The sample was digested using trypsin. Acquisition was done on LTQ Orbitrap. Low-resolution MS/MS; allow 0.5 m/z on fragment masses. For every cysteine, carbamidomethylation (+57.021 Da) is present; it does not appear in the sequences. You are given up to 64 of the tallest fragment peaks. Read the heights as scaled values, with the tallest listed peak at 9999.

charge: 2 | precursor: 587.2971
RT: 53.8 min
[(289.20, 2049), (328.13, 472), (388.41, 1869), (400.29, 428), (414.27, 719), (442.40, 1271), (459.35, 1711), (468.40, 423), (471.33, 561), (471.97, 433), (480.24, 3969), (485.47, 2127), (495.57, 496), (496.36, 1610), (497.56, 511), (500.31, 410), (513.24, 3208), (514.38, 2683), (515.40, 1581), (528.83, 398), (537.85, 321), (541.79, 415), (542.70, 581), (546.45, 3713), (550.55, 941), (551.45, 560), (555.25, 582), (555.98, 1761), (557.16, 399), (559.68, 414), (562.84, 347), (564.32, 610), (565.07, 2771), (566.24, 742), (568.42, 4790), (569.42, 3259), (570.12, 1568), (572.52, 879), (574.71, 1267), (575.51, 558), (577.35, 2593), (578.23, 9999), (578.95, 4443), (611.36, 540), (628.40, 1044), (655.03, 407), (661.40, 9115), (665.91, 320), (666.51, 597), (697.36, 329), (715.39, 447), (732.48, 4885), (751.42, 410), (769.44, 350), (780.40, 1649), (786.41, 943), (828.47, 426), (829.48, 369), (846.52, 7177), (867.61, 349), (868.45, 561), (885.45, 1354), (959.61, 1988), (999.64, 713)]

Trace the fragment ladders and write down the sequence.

Given a precursor m/z of 587.2971 and a charge of 2+, the neutral mass equals 1172.580 Da.

y ladder, starting at 19.018 for water plus a proton, read from the C-terminus:
y2 289.20: +270.18 = a gap, perhaps N + R
y3 388.41: +99.21 = V
y4 459.35: +70.94 = A
y5 546.45: +87.10 = S
y6 661.40: +114.95 = D
y7 732.48: +71.08 = A
y8 846.52: +114.04 = N
y9 959.61: +113.09 = L/I
Last y -> MH+ (whole peptide): 213.98 = a gap, perhaps D + V, or L/I + T

Starting from a proton (1.007), the b series reads from the N-terminus:
b 442.40: +441.39 = unidentified residues
b 513.24: +70.84 = A
b 628.40: +115.16 = D
b 715.39: +86.99 = S
b 786.41: +71.02 = A
b 885.45: +99.04 = V
b 999.64: +114.19 = N
Remaining mass between the last b ion and MH+ - H2O: 155.94 = R

Together the steps give {213.98}LNADSAVNR, with each open stretch written as its mass. Any L could be I.

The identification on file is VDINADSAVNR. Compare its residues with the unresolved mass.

VD accounts for the 213.98 gap (calc. 214.095).
The whole peptide comes to 1172.579 Da, against 1172.580 measured.

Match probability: 99%
Labelled peaks: 289.20 -> y2, 388.41 -> y3, 459.35 -> y4, 546.45 -> y5, 661.40 -> y6, 732.48 -> y7, 846.52 -> y8, 959.61 -> y9, 480.24 -> y9^2, 537.85 -> y10^2, 442.40 -> b4, 513.24 -> b5, 628.40 -> b6, 715.39 -> b7, 786.41 -> b8, 885.45 -> b9, 999.64 -> b10, 828.47 -> y8-H2O, 496.36 -> b5-NH3, 611.36 -> b6-NH3, 697.36 -> b7-H2O, 769.44 -> b8-NH3, 867.61 -> b9-H2O, 868.45 -> b9-NH3, 414.27 -> a4, 578.23 -> p-H2O^2, 497.56 -> b5-NH3 isotope